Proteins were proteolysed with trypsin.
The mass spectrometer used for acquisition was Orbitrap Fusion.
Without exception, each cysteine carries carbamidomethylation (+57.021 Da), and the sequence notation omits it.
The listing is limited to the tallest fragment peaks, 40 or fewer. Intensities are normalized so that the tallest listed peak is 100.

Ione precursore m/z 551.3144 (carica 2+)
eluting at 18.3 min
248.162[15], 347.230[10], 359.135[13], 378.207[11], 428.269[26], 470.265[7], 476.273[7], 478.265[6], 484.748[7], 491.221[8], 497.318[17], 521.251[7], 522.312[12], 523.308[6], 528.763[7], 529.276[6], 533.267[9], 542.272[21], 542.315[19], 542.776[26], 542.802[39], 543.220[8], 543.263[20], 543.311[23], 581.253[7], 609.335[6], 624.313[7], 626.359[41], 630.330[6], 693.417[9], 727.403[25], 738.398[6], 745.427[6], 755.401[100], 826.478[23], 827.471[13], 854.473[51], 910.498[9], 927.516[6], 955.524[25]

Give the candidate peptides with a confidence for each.
- RINLEEVTK, probability 0.99

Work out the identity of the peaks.
248.162: y2, 347.230: y3, 378.207: b6(2+), 470.265: int. INLE, 476.273: y4, 478.265: b8(2+), 497.318: b4, 542.315: p-18(2+), 542.802: p-17(2+), 609.335: b5-17, 626.359: b5, 755.401: b6, 826.478: a7, 854.473: b7, 927.516: y8-18, 955.524: b8